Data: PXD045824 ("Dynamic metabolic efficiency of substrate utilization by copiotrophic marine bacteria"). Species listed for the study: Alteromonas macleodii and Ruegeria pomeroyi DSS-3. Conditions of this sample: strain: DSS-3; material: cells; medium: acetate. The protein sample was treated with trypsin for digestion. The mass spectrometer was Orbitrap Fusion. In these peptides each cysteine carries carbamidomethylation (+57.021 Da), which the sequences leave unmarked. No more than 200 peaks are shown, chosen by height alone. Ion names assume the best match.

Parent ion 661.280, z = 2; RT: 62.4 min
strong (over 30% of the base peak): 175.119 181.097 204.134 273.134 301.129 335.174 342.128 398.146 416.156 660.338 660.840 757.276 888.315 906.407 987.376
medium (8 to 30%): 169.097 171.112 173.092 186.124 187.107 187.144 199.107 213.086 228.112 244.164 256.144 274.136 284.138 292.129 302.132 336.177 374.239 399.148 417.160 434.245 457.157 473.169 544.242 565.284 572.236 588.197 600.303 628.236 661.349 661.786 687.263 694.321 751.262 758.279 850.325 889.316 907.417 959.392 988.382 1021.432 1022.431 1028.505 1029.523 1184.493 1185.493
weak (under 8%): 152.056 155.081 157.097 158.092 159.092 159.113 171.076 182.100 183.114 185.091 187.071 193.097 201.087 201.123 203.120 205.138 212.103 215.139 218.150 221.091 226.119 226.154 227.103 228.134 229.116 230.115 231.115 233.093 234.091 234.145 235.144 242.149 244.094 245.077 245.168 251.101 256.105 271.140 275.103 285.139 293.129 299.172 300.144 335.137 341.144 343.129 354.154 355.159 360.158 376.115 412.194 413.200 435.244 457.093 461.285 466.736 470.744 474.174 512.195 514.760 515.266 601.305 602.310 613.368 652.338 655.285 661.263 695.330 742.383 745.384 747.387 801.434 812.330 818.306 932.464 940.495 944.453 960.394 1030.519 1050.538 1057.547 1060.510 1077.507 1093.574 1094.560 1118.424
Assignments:
204.134: y2
335.174: y3
434.245: y4
565.284: y5
694.321: y6
906.407: y8
1021.432: y9
1184.493: y10
301.129: b2
416.156: b3
628.236: b5
757.276: b6
888.315: b7
987.376: b8
1118.424: b9
186.124: y2-18
187.107: y2-17
398.146: b3-18
273.134: a2
959.392: a8
185.091: internal DP-28
203.120: internal MV-28
213.086: internal DP
231.115: internal MV
245.077: internal DE
342.128: internal PDE
360.158: internal EMV
376.115: internal DEM
457.157: internal DPDE
473.169: internal PDEM
572.236: internal PDEMV
205.138: y2 iso1
274.136: a2 iso1
302.132: b2 iso1
336.177: y3 iso1
343.129: internal PDE iso1
399.148: b3-18 iso1
417.160: b3 iso1
435.244: y4 iso1
474.174: internal PDEM iso1
695.330: y6 iso1
758.279: b6 iso1
889.316: b7 iso1
907.417: y8 iso1
960.394: a8 iso1
988.382: b8 iso1
1022.431: y9 iso1
1185.493: y10 iso1
Peptide: HYDPDEMVMGK (very strong)
Modified residues: none | Elemental formula: C56H84N14O19S2 | Calculated monoisotopic mass: 1320.5479 Da | Matched intensity: 60% | Cleavages seen: 8 of 10 | Source protein: Xylose isomerase (xylA, Q5LV46) | Organism: Ruegeria pomeroyi | Precursor neutral mass: 1320.545 Da | Order taken from the database: P4-D5, G10-K11